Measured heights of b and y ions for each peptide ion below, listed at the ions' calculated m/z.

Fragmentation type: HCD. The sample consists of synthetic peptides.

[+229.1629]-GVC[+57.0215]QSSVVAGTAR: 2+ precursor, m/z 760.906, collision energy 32
```
175.12: I = 100 y1,
287.19: I = 33 b1,
386.26: I = 67 b2,
847.46: I = 33 y9,
848.41: I = 33 b6,
947.48: I = 67 b7,
1046.55: I = 67 b8,
1117.59: I = 33 b9,
1135.55: I = 67 y11
```

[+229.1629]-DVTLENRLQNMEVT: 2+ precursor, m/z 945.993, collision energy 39
```
120.07: I = 4 y1,
219.13: I = 3 y2,
345.20: I = 100 b1,
444.27: I = 27 b2,
479.22: I = 3 y4,
529.30: I = 10 b7^2,
545.31: I = 33 b3,
585.84: I = 2 b8^2,
649.87: I = 6 b9^2,
658.40: I = 25 b4,
706.89: I = 11 b10^2,
772.41: I = 7 b11^2,
787.44: I = 22 b5,
836.93: I = 18 b12^2,
886.46: I = 5 b13^2,
901.48: I = 8 b6,
990.50: I = 2 y8,
1104.55: I = 7 y9,
1233.59: I = 2 y10,
1346.67: I = 3 y11,
1447.72: I = 4 y12,
1546.79: I = 6 y13,
1672.85: I = 1 b12
```

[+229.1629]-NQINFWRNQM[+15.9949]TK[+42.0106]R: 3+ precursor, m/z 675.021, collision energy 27
```
175.12: I = 100 y1,
344.21: I = 24 b1,
345.22: I = 40 y2,
418.21: I = 5 y6^2,
446.27: I = 19 y3,
472.27: I = 44 b2,
585.36: I = 23 b3,
593.31: I = 10 y4,
594.83: I = 50 b7^2,
651.85: I = 17 b8^2,
699.40: I = 41 b4,
715.88: I = 25 b9^2,
719.85: I = 13 y10^2,
721.37: I = 8 y5,
776.40: I = 15 y11^2,
789.40: I = 20 b10^2,
835.41: I = 16 y6,
839.92: I = 25 b11^2,
840.43: I = 26 y12^2,
846.47: I = 31 b5,
924.97: I = 43 b12^2
```

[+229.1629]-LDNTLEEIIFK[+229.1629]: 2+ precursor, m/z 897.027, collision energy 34
```
343.25: I = 38 b1,
376.28: I = 68 y1,
458.28: I = 100 b2,
523.34: I = 86 y2,
572.32: I = 25 b3,
636.43: I = 54 y3,
673.37: I = 34 b4,
749.51: I = 35 y4,
786.46: I = 30 b5,
878.55: I = 32 y5,
915.50: I = 37 b6,
1007.60: I = 29 y6,
1044.54: I = 61 b7,
1120.68: I = 15 y7,
1157.63: I = 52 b8,
1221.73: I = 9 y8,
1270.71: I = 42 b9,
1335.77: I = 29 y9,
1417.78: I = 12 b10,
1450.80: I = 14 y10
```

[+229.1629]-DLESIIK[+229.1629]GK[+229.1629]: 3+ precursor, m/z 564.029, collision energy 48
```
345.20: I = 100 b1,
376.28: I = 19 y1,
395.78: I = 7 y3^2,
433.30: I = 53 y2,
452.32: I = 7 y4^2,
458.28: I = 23 b2,
508.87: I = 3 y5^2,
552.38: I = 6 y6^2,
587.32: I = 39 b3,
616.90: I = 3 y7^2,
629.39: I = 3 b7^2,
674.36: I = 50 b4,
787.44: I = 23 b5,
790.56: I = 8 y3,
900.52: I = 11 b6,
903.64: I = 4 y4
```

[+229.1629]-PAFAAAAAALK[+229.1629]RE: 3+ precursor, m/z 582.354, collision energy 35
```
148.06: I = 2 y1,
304.16: I = 5 y2,
331.21: I = 2 y3^2,
387.76: I = 2 y4^2,
398.26: I = 18 b2,
423.27: I = 6 y5^2,
458.79: I = 6 y6^2,
494.31: I = 6 y7^2,
529.83: I = 5 y8^2,
545.33: I = 14 b3,
565.35: I = 14 y9^2,
600.87: I = 19 y10^2,
616.37: I = 26 b4,
661.42: I = 3 y3,
674.40: I = 27 y11^2,
687.40: I = 29 b5,
709.92: I = 13 y12^2,
721.45: I = 10 b11^2,
758.44: I = 100 b6,
774.50: I = 4 y4,
829.48: I = 16 b7,
845.54: I = 5 y5,
900.51: I = 7 b8,
916.58: I = 9 y6,
971.55: I = 5 b9,
987.61: I = 7 y7,
1058.65: I = 5 y8,
1129.69: I = 5 y9,
1200.73: I = 4 y10,
1347.79: I = 2 y11
```

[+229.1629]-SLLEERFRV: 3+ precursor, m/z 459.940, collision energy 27
```
289.18: I = 9 y4^2,
317.20: I = 2 b1,
353.70: I = 100 y5^2,
421.26: I = 8 y3,
430.29: I = 19 b2,
479.28: I = 3 b6^2,
531.31: I = 1 y8^2,
543.37: I = 12 b3,
672.41: I = 38 b4,
801.46: I = 3 b5
```

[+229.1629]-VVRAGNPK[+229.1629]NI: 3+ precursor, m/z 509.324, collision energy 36
```
132.10: I = 10 y1,
246.14: I = 11 y2,
292.71: I = 35 b3^2,
328.23: I = 10 b4^2,
329.24: I = 24 b1,
350.73: I = 36 y4^2,
356.74: I = 8 b5^2,
413.76: I = 59 b6^2,
428.31: I = 24 b2,
462.28: I = 11 b7^2,
599.37: I = 41 y9^2,
603.40: I = 13 y3,
640.91: I = 6 b8^2,
655.45: I = 5 b4,
700.46: I = 100 y4,
712.47: I = 16 b5,
826.51: I = 11 b6,
923.56: I = 8 b7,
942.56: I = 10 y7
```

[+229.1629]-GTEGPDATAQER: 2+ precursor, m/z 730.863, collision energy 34
```
175.12: I = 56 y1,
287.19: I = 15 b1,
304.16: I = 5 y2,
388.24: I = 18 b2,
432.22: I = 4 y3,
503.26: I = 7 y4,
517.28: I = 47 b3,
574.30: I = 19 b4,
604.30: I = 6 y5,
671.36: I = 2 b5,
675.34: I = 100 y6,
786.38: I = 82 b6,
790.37: I = 3 y7,
857.42: I = 15 b7,
887.42: I = 7 y8,
944.44: I = 26 y9,
958.47: I = 12 b8,
1029.51: I = 12 b9,
1073.49: I = 6 y10,
1157.56: I = 6 b10,
1174.53: I = 4 y11,
1286.61: I = 13 b11
```